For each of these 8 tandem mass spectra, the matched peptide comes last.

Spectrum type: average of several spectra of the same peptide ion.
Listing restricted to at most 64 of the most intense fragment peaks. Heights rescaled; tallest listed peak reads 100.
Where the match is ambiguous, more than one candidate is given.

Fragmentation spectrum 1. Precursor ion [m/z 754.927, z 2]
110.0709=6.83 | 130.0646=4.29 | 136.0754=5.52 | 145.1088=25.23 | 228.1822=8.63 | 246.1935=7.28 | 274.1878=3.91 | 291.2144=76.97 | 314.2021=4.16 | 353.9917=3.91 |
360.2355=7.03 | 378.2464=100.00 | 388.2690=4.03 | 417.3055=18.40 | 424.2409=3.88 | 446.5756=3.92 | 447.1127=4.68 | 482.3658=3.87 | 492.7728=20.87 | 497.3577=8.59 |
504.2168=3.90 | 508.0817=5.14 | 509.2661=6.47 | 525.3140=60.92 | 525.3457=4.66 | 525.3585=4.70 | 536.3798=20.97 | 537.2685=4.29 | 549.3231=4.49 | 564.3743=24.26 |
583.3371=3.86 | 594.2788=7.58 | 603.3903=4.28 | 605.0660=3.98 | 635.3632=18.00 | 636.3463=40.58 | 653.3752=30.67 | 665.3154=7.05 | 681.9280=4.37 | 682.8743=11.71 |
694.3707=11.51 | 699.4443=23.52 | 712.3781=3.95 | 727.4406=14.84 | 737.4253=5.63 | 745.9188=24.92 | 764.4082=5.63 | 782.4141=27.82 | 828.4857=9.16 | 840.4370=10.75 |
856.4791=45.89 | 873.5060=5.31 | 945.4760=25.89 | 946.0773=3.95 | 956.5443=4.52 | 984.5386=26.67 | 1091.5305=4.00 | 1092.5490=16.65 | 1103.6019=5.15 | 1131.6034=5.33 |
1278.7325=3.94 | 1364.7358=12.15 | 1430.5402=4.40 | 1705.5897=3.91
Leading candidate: [+144.1021]-K[+144.1021]FYEQFSK[+144.1021]
How sure: 99%
Cleavages seen: 7 of 7
Explained peaks: 136.0754 [immonium Y], 145.1088 [intact tag], 274.1878 [y1-NH3], 291.2144 [y1], 360.2355 [y2-H2O], 378.2464 [y2], 417.3055 [b1], 492.7728 [b5++], 525.3140 [y3], 536.3798 [a2], 564.3743 [b2], 635.3632 [y4-H2O], 636.3463 [y4-NH3], 653.3752 [y4], 699.4443 [a3], 727.4406 [b3], 745.9188 [prec-H2O++], 764.4082 [y5-H2O], 782.4141 [y5], 828.4857 [a4], 856.4791 [b4], 945.4760 [y6], 956.5443 [a5], 984.5386 [b5], 1092.5490 [y7], 1103.6019 [a6], 1131.6034 [b6]

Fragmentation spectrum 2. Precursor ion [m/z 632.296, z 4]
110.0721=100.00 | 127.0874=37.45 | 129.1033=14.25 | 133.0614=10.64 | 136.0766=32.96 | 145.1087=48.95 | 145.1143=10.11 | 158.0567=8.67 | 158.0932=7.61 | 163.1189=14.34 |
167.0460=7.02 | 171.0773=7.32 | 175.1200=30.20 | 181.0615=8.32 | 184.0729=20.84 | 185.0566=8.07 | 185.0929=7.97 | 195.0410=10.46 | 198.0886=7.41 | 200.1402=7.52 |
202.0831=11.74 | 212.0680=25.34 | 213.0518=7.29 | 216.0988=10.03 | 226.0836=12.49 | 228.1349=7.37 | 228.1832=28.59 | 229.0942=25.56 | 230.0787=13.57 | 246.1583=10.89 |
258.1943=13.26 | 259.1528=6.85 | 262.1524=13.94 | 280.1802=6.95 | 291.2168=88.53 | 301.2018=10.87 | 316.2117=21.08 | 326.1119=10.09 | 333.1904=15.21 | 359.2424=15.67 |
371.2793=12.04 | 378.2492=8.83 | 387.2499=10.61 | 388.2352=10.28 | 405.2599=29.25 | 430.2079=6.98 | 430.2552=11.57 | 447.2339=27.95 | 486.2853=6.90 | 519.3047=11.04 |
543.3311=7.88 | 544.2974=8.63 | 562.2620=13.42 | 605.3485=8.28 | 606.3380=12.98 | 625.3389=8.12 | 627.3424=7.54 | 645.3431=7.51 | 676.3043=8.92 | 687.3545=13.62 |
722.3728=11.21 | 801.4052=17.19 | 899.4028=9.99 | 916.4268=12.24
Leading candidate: [+144.1021]-IIM[+15.9949]SEEK[+144.1021]NEENDNNDNASR
How sure: 99%
Cleavages seen: 10 of 18
Explained peaks: 145.1087 [intact tag], 158.0932 [y1-NH3], 175.1200 [y1], 258.1943 [b1], 262.1524 [y2], 333.1904 [y3], 371.2793 [b2], 430.2079 [y4-NH3], 447.2339 [y4], 562.2620 [y5], 605.3485 [b4], 625.3389 [b8++], 676.3043 [y6]

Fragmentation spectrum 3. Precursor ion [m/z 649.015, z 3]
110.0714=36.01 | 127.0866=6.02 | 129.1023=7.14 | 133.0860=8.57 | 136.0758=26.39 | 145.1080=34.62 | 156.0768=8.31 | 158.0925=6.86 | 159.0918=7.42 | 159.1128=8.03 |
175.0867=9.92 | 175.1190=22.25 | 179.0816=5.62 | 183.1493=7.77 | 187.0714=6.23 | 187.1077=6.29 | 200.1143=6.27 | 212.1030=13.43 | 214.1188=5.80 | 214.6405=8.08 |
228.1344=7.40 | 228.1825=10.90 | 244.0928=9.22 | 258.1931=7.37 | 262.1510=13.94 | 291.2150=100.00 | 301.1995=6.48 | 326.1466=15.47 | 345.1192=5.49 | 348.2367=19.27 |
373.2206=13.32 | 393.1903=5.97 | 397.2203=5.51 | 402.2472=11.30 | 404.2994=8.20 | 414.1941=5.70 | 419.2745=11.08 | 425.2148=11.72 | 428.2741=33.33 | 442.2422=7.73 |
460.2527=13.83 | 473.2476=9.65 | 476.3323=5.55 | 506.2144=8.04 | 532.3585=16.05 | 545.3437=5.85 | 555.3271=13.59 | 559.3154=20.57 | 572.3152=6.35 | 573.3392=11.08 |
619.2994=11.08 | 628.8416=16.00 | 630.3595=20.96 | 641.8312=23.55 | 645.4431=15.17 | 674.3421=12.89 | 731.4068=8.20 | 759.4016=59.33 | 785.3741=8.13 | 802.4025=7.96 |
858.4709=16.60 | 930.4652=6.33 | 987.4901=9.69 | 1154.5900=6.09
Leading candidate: [+144.1021]-IDSLGEVVSVQDMHK[+144.1021]
How sure: 99%
Cleavages seen: 12 of 14
Explained peaks: 110.0714 [immonium H], 145.1080 [intact tag], 159.1128 [int(VS-CO)], 187.0714 [int(GE)], 187.1077 [int(VS)], 214.6405 [y2++], 228.1344 [int(VQ)], 244.0928 [int(QD)], 258.1931 [b1], 291.2150 [y1], 373.2206 [b2], 393.1903 [y5-NH3++], 428.2741 [y2], 442.2422 [b3-H2O], 460.2527 [b3], 545.3437 [a4], 555.3271 [b4-H2O], 559.3154 [y3], 573.3392 [b4], 630.3595 [b5], 674.3421 [y4], 731.4068 [a6], 759.4016 [b6], 785.3741 [y5-NH3], 802.4025 [y5], 858.4709 [b7]

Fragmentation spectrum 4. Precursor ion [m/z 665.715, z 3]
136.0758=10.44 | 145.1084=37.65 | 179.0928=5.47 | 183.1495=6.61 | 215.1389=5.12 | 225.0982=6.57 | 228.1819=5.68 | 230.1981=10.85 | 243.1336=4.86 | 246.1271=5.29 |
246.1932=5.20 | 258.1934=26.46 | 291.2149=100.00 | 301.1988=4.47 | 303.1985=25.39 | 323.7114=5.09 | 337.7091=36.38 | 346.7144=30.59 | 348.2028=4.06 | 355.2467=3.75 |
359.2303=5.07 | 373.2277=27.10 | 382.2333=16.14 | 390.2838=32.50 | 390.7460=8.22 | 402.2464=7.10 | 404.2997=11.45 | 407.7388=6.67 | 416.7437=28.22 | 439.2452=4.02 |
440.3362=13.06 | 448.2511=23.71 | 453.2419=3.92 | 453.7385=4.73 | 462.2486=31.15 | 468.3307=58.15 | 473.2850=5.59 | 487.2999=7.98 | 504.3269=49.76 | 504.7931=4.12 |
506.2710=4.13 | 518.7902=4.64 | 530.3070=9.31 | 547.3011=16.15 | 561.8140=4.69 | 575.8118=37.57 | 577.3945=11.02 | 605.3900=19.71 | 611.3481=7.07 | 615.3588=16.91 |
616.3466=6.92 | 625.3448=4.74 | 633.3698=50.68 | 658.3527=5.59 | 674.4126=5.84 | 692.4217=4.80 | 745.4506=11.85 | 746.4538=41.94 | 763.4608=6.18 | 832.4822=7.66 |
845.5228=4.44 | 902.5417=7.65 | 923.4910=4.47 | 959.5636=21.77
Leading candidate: [+144.1021]-LPIHSAC[+57.0215]LGGVLENVK[+144.1021]
How sure: 99%
Cleavages seen: 15 of 15
Explained peaks: 145.1084 [intact tag], 215.1389 [int(LE-CO)], 225.0982 [int(HS)], 230.1981 [a1], 243.1336 [int(LE)], 258.1934 [b1], 291.2149 [y1], 303.1985 [b4++], 337.7091 [b5-H2O++], 346.7144 [b5++], 348.2028 [int(PIH)], 355.2467 [b2], 373.2277 [b6-H2O++], 382.2333 [b6++], 390.2838 [y2], 440.3362 [a3], 453.2419 [b7-H2O++], 462.2486 [b7++], 468.3307 [b3], 487.2999 [y3-NH3], 504.3269 [y3], 506.2710 [int(PIHSA)], 518.7902 [b8++], 547.3011 [b9++], 575.8118 [b10++], 577.3945 [a4], 605.3900 [b4], 615.3588 [y4-H2O], 616.3466 [y4-NH3], 625.3448 [b11++], 633.3698 [y4], 674.4126 [b5-H2O], 692.4217 [b5], 745.4506 [b6-H2O], 746.4538 [y5], 763.4608 [b6], 845.5228 [y6], 902.5417 [y7], 923.4910 [b7], 959.5636 [y8]

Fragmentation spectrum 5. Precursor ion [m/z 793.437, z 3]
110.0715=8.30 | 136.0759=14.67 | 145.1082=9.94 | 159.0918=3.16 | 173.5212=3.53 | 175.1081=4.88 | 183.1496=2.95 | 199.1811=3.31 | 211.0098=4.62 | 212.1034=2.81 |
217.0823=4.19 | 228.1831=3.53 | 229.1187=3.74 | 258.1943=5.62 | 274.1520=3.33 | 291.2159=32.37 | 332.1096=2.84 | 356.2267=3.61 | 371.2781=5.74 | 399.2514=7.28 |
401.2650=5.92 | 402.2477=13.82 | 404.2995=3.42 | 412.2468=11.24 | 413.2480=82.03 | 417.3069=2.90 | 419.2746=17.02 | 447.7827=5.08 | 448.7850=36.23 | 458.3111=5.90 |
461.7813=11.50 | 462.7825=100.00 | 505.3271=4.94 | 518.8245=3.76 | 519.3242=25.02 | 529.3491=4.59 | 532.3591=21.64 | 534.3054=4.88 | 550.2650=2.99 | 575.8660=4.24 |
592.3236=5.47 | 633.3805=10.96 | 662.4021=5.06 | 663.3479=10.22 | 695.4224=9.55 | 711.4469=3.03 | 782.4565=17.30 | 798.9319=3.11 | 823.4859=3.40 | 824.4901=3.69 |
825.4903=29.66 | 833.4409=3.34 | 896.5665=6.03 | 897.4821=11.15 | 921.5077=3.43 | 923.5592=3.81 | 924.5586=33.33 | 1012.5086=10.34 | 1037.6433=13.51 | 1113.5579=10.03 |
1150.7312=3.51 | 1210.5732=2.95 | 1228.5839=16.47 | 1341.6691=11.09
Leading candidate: [+144.1021]-K[+144.1021]FFNVIIDTDDSYLQK[+144.1021]
How sure: 99%
Cleavages seen: 14 of 15
Explained peaks: 136.0759 [immonium Y], 145.1082 [intact tag], 217.0823 [int(DT)], 229.1187 [int(ID)], 291.2159 [y1], 332.1096 [int(DTD)], 356.2267 [b3++], 401.2650 [y2-H2O], 402.2477 [y2-NH3], 413.2480 [b4++], 417.3069 [b1], 419.2746 [y2], 462.7825 [b5++], 519.3242 [b6++], 532.3591 [y3], 575.8660 [b7++], 633.3805 [b8++], 695.4224 [y4], 711.4469 [b3], 782.4565 [y5], 798.9319 [b11++], 825.4903 [b4], 833.4409 [b12-H2O++], 896.5665 [a5], 897.4821 [y6], 924.5586 [b5], 1012.5086 [y7], 1037.6433 [b6], 1113.5579 [y8], 1150.7312 [b7], 1210.5732 [y9-H2O], 1228.5839 [y9], 1341.6691 [y10]

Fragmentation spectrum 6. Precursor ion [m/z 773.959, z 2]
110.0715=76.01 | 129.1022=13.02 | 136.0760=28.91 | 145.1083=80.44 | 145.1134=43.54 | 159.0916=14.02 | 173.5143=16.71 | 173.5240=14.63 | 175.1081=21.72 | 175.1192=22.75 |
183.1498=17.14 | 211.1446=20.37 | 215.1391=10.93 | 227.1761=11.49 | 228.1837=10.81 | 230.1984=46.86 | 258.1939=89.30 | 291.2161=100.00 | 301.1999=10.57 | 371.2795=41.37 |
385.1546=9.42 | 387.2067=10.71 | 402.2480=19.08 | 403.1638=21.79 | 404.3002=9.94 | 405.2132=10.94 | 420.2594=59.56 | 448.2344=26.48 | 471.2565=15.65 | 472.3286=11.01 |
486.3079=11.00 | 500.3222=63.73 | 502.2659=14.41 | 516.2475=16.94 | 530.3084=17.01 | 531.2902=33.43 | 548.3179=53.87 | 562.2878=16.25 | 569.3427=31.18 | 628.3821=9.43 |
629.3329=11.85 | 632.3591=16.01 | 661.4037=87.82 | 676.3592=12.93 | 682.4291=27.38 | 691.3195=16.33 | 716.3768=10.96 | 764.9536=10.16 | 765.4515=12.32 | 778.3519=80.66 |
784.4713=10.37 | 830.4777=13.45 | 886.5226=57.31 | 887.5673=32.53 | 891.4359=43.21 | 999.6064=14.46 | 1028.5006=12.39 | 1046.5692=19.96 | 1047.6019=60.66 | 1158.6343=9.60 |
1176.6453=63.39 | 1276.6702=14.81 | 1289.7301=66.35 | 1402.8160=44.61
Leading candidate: [+144.1021]-IIEC[+57.0215]LLLQEK[+144.1021]
How sure: 99%
Cleavages seen: 8 of 9
Explained peaks: 145.1083 [intact tag], 227.1761 [int(LL)], 230.1984 [a1], 258.1939 [b1], 291.2161 [y1], 371.2795 [b2], 385.1546 [int(IEC[+57.0215]-H2O)], 387.2067 [int(C[+57.0215]LL)], 402.2480 [y2-H2O], 403.1638 [int(IEC[+57.0215])], 420.2594 [y2], 472.3286 [a3], 500.3222 [b3], 516.2475 [int(IEC[+57.0215]L)], 530.3084 [y3-H2O], 531.2902 [y3-NH3], 548.3179 [y3], 661.4037 [y4], 764.9536 [prec-H2O++], 765.4515 [prec-NH3++], 886.5226 [b6], 887.5673 [y6], 999.6064 [b7], 1047.6019 [y7], 1158.6343 [y8-H2O], 1176.6453 [y8], 1289.7301 [y9]

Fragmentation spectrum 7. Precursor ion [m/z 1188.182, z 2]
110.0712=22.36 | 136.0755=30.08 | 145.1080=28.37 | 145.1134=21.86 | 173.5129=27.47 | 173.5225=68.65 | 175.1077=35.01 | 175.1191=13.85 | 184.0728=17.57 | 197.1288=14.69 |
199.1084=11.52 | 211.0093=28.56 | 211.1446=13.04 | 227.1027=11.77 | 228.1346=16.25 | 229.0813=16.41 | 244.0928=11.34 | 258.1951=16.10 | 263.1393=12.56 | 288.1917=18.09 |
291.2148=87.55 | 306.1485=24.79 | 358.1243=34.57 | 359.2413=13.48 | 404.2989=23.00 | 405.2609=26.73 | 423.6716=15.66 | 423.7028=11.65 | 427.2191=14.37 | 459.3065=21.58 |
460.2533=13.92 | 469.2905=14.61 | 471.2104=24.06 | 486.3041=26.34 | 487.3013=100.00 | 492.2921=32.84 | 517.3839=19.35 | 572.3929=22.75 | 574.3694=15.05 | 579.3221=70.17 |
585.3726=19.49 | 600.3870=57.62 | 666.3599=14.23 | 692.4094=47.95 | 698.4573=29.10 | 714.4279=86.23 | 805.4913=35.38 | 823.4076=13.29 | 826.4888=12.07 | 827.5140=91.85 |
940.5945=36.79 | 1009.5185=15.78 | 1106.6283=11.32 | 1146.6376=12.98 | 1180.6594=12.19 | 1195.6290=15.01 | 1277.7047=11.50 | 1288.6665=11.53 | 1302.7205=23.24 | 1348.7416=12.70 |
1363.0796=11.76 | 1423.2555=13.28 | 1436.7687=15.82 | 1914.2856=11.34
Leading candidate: [+144.1021]-LTQINLISAMNNILLSSNK[+144.1021]
How sure: 99%
Cleavages seen: 15 of 18
Explained peaks: 145.1080 [intact tag], 228.1346 [int(IN)], 258.1951 [b1], 291.2148 [y1], 359.2413 [b2], 405.2609 [y2], 459.3065 [a3], 469.2905 [b3-H2O], 487.3013 [b3], 492.2921 [y3], 572.3929 [a4], 579.3221 [y4], 600.3870 [b4], 666.3599 [y11-NH3++], 692.4094 [y5], 714.4279 [b5], 805.4913 [y6], 827.5140 [b6], 940.5945 [b7], 1277.7047 [y10], 1348.7416 [y11]

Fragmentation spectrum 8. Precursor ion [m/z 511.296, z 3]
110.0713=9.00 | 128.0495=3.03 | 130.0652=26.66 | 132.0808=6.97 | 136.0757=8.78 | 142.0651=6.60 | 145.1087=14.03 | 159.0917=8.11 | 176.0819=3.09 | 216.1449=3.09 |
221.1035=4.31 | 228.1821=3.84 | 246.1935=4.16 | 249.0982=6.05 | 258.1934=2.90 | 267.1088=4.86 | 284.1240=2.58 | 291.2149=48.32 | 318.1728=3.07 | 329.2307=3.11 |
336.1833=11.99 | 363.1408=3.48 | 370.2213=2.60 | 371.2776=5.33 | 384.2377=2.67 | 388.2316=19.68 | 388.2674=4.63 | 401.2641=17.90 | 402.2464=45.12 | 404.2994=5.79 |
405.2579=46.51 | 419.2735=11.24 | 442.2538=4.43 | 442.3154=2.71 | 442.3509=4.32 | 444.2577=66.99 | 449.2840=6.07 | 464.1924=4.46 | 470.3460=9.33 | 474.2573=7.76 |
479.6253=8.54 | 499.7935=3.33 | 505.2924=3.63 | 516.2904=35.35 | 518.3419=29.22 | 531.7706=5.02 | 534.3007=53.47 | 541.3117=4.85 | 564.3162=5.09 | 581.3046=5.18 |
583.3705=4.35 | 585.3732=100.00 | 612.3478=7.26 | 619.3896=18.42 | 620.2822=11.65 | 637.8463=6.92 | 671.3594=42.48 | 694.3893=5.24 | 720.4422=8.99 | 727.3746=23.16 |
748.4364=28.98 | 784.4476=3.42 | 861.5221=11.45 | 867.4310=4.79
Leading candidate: [+144.1021]-LLVDYIHENK[+144.1021]
How sure: 99%
Cleavages seen: 9 of 9
Explained peaks: 110.0713 [immonium H], 136.0757 [immonium Y], 145.1087 [intact tag], 249.0982 [int(HE-H2O)], 258.1934 [b1], 267.1088 [int(HE)], 291.2149 [y1], 336.1833 [y4++], 371.2776 [b2], 388.2316 [y2-NH3], 405.2579 [y2], 442.3509 [a3], 470.3460 [b3], 474.2573 [y6++], 499.7935 [b7++], 505.2924 [prec-H2O+++], 516.2904 [y3-H2O], 531.7706 [y7++], 534.3007 [y3], 564.3162 [b8++], 581.3046 [y8++], 585.3732 [b4], 637.8463 [y9++], 671.3594 [y4], 720.4422 [a5], 748.4364 [b5], 784.4476 [y5], 861.5221 [b6]

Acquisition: The sample under study is from Plasmodium falciparum. Dissociation method: HCD.